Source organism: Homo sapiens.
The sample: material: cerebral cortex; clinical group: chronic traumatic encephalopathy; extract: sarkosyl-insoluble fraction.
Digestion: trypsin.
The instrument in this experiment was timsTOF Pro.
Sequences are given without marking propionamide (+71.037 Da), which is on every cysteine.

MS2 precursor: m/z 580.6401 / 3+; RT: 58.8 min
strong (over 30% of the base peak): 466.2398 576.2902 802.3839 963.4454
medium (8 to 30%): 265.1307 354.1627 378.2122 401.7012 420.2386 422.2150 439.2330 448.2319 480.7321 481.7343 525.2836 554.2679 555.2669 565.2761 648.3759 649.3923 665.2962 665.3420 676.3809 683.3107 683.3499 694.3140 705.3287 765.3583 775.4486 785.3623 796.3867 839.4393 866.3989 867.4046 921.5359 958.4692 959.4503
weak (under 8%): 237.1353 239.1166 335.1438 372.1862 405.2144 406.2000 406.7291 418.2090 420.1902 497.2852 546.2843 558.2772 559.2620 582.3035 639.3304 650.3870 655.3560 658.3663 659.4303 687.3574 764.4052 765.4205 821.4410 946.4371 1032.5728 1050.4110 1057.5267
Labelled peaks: a2 = 237.1353, b2 = 265.1307, b3 = 378.2122, y6++ = 401.7012, internal FGTV = 405.2144, y3 = 439.2330, a4 = 497.2852, b4 = 525.2836, y4-H2O = 558.2772, y4-NH3 = 559.2620, y4 = 576.2902, b5 = 582.3035, a6 = 655.3560, b6-H2O = 665.3420, b6 = 683.3499, y5 = 705.3287, b7-H2O = 764.4052, y6-NH3 = 785.3623, y6 = 802.3839, b8-H2O = 821.4410, b8 = 839.4393, y8 = 958.4692, y9 = 1057.5267
Interpretation: [Formyl]-HVLFGTVGVPEHTYR, 0.75